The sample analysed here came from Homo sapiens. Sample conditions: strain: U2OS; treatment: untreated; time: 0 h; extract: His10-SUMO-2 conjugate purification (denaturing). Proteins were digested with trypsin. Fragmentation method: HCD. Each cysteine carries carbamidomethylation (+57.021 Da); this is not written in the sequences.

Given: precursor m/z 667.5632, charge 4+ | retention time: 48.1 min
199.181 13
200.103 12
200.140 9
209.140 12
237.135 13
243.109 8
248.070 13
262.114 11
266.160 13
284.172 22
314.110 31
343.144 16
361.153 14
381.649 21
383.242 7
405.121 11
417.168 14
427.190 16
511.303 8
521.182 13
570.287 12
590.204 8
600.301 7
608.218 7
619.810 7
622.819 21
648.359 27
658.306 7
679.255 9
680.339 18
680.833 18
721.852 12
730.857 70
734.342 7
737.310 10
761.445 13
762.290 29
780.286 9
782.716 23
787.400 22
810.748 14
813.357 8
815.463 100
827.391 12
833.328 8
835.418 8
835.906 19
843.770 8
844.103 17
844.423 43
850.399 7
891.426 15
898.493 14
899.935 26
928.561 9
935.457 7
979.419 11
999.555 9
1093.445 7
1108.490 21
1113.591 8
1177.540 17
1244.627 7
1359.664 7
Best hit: CSLCSATAQNLTDMNTHIHQVHK selected as M+1 - 0.90
Modified residues: only the fixed ones
Chemical formula: C108H176N36O37S3
Calculated monoisotopic mass: 2665.2159 Da
Intensity explained: 54%
Protein: E3 SUMO-protein ligase ZNF451 (ZNF451, Q9Y4E5)
Fragment ions:
199.181 13 ?
200.103 12 AQ internal
200.140 9 ?
209.140 12 VH-CO internal
237.135 13 VH internal
243.109 8 QN internal
248.070 13 b2
262.114 11 ?
266.160 13 y2-H2O
284.172 22 y2
314.110 31 ?
343.144 16 b3-H2O
361.153 14 b3
381.649 21 ?
383.242 7 y3
405.121 11 ?
417.168 14 ?
427.190 16 ?
511.303 8 y4
521.182 13 b4
570.287 12 ?
590.204 8 b5-H2O
600.301 7 ?
608.218 7 b5
619.810 7 ?
622.819 21 y10 2+
648.359 27 y5
658.306 7 ?
679.255 9 b6
680.339 18 y11 2+
680.833 18 ?
721.852 12 y12-H2O 2+
730.857 70 y12 2+
734.342 7 ?
737.310 10 ?
761.445 13 y6
762.290 29 b7-H2O
780.286 9 ?
782.716 23 ?
787.400 22 y13 2+
810.748 14 ?
813.357 8 ?
815.463 100 ?
827.391 12 ?
833.328 8 b8-H2O
835.418 8 y14-H2O 2+
835.906 19 y14-NH3 2+
843.770 8 ?
844.103 17 ?
844.423 43 y14 2+
850.399 7 ?
891.426 15 ?
898.493 14 y7
899.935 26 y15-NH3 2+
928.561 9 ?
935.457 7 y16-NH3 2+
979.419 11 ?
999.555 9 y8
1093.445 7 b10
1108.490 21 ?
1113.591 8 y9
1177.540 17 ?
1244.627 7 y10
1359.664 7 y11